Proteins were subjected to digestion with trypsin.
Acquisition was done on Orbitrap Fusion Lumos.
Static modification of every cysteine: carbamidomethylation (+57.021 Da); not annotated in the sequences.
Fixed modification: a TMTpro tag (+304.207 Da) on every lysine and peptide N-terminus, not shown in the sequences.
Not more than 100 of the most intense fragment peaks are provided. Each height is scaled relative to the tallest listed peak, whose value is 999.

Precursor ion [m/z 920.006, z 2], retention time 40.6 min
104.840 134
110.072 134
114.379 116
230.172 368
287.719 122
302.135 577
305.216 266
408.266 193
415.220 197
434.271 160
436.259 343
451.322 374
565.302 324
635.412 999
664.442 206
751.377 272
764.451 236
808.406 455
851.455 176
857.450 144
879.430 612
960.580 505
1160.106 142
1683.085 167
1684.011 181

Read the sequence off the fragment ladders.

At charge 2+, a precursor m/z of 920.006 gives a neutral mass of 1837.997 Da.

y ions, from the C-terminus, starting at water plus a proton (19.018):
y1 451.322: +432.304 = K(+304.21)
y3 635.412: +184.090 = a gap (could be P + S, in either order)
y4 764.451: +129.039 = E
y6 960.580: +196.129 = a gap (could be P + V, in either order)
Final y -> MH+: 878.42 = residues not identified by this step

b ladder (N-terminus first), start = proton (1.007):
b1 436.259: +435.252 = M with the terminal +304.21
b2 565.302: +129.043 = E
b3 751.377: +186.075 = W
b4 808.406: +57.029 = G
b5 879.430: +71.024 = A

What the steps support is MEWGA<196.129>E<184.090>K; they leave the rest open.

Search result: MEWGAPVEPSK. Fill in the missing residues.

196.129: PV, 196.121 by calculation
184.090: PS, 184.085 by calculation
Peptide mass: 1837.989 Da (calculated).

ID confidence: 0.99
Peak identities: {"tag ion": 305.216, "a1+": 408.266, "b1+": 436.259, "y1+": 451.322, "b2+": 565.302, "y3+": 635.412, "b3+": 751.377, "y4+": 764.451, "b4+": 808.406, "b5+": 879.430, "y6+": 960.580}